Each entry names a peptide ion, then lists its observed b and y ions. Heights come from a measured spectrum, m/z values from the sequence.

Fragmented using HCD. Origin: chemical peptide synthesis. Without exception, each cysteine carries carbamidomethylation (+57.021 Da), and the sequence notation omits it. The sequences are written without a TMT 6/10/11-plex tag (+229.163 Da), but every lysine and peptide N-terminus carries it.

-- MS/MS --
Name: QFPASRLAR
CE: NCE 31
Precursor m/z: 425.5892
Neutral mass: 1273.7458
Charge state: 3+
#mz, Abundance, annotation
120.0811, 32, immonium F
175.1190, 34, y1
246.1561, 8, y2
258.1743, 2, y4 2+
337.2088, 2, y6 2+
358.2288, 62, b1
359.2401, 28, y3
385.7352, 15, y7 2+
458.7637, 14, b6 2+
459.2694, 31, y8 2+
505.2972, 100, b2
515.3058, 8, b7 2+
550.8243, 20, b8 2+
602.3733, 3, y5
673.3871, 13, b4
760.4191, 3, b5
770.4631, 8, y7
916.5202, 1, b6
917.5316, 4, y8

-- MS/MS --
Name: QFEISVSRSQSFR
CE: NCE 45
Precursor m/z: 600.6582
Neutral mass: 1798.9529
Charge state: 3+
#mz, Abundance, annotation
120.0811, 66, immonium F
175.1190, 100, y1
322.1874, 6, y2
358.2288, 62, b1
409.2194, 7, y3
505.2972, 41, b2
537.2780, 6, y4
583.8174, 7, y10 2+
588.8323, 3, b8 2+
624.3100, 20, y5
634.3398, 64, b3
721.8730, 5, y12 2+
747.4238, 17, b4
813.4279, 5, b12 2+
834.4559, 13, b5
933.5243, 2, b6
1442.7386, 2, y12

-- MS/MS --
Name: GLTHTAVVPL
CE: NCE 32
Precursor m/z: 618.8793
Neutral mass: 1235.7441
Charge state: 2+
#mz, Abundance, annotation
229.1547, 72, y2
328.2231, 6, y3
370.2186, 25, b5 2+
405.7372, 96, b6 2+
455.2714, 100, b7 2+
501.3234, 2, b3
504.8056, 16, b8 2+
638.3823, 3, b4
739.4300, 2, b5
810.4671, 5, b6
909.5355, 12, b7
1008.6039, 15, b8

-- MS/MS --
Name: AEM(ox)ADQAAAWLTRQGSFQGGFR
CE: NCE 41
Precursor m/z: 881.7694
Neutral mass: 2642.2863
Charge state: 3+
#mz, Abundance, annotation
175.1190, 92, y1
301.2073, 82, b1
322.1874, 7, y2
379.2088, 11, y3
430.2499, 77, b2
436.2303, 25, y4
564.2889, 14, y5
570.2889, 10, y10 2+
577.2853, 14, b3
648.3224, 30, b4
677.3547, 11, y12 2+
711.3573, 21, y6
763.3494, 23, b5
770.3944, 14, y13 2+
798.3893, 18, y7
805.9130, 14, y14 2+
841.4315, 13, y15 2+
855.4108, 63, y8
891.4080, 16, b6
923.4594, 8, b15 2+
940.9794, 100, y17 2+
983.4694, 53, y9
998.4929, 8, y18 2+
1033.4822, 41, b8
1034.0114, 29, y19 2+
1040.5096, 49, b17 2+
1104.5193, 17, b9

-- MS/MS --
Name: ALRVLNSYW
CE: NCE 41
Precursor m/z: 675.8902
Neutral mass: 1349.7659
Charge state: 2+
#mz, Abundance, annotation
205.0972, 100, y1
301.2073, 71, b1
335.2341, 14, b4 2+
368.1605, 43, y2
391.7761, 18, b5 2+
414.2914, 64, b2
448.7976, 64, b6 2+
492.3136, 68, b7 2+
570.3925, 29, b3
573.8453, 25, b8 2+
669.4609, 14, b4
782.5450, 25, b5
896.5879, 43, b6
983.6199, 36, b7
1050.5731, 25, y8
1146.6832, 11, b8